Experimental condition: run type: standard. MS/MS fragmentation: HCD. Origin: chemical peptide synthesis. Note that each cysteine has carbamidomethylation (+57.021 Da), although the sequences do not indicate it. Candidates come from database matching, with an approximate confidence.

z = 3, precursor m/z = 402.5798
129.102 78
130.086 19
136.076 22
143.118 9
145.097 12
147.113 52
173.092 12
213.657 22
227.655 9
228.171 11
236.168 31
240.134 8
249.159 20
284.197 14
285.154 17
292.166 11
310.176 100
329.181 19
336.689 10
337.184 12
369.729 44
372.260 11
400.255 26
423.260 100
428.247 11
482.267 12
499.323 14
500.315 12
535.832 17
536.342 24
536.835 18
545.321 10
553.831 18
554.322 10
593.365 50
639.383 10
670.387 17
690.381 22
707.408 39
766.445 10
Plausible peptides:
  VKTAVNGLIYK (confidence 99%)
Chemical formula: C56H96N14O15 | Neutral mass: 1204.718 Da | Order taken from the database: T3-A4
Fragment matches: 129.10 y1-H2O | 130.09 y1-NH3 | 136.08 immonium Y | 145.10 internal TA-CO | 147.11 y1 | 173.09 internal TA | 228.17 b2 | 284.20 internal GLI | 285.15 internal AVN | 292.17 y2-H2O | 310.18 y2 | 372.26 a4 | 400.26 b4 | 423.26 y3 | 499.32 b5 | 536.34 y4 | 545.32 y10-NH3^2 | 553.83 y10^2 | 593.37 y5 | 670.39 b7 | 690.38 y6-NH3 | 707.41 y6 | 766.45 b8-NH3